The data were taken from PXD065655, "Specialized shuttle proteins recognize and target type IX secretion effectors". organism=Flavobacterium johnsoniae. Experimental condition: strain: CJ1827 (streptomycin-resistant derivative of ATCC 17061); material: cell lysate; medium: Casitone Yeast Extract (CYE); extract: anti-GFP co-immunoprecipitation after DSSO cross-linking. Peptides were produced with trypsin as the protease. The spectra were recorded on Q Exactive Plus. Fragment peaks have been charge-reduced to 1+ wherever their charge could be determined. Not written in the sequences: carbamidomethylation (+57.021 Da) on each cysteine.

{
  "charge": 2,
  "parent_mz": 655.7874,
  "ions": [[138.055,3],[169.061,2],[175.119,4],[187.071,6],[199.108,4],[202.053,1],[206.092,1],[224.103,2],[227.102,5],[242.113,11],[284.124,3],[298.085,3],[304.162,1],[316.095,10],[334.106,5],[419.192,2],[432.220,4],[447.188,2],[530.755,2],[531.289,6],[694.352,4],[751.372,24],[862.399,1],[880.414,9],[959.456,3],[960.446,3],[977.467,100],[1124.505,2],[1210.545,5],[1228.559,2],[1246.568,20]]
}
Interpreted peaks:
  175.119 y1 +R
  304.162 y2 +E
  432.220 y3 +Q
  531.289 y4 +V
  694.352 y5 +Y
  751.372 y6 +G
  880.414 y7 +E
  977.467 y8 +P
  1124.505 y9 +M[+15.9949]
  187.071 b2 +[+27.9949]-SA
  334.106 b3 +M[+15.9949]
  862.399 y7-H2O
  959.456 y8-H2O
  960.446 y8-NH3
  169.061 b2-H2O
  316.095 b3-H2O
  199.108 internal PE-CO
  227.102 internal PE
  284.124 internal PEG
  447.188 internal PEGY
Candidate sequences:
1. [+27.9949]-SAM[+15.9949]PEGYVQER (confidence 55%)
2. S[+27.9949]AM[+15.9949]PEGYVQER (confidence 30%)
Source protein: Green fluorescent protein (GFP, P42212); Position in protein: 86-96; Protein's organism: Aequorea victoria; Neutral mass: 1309.560 Da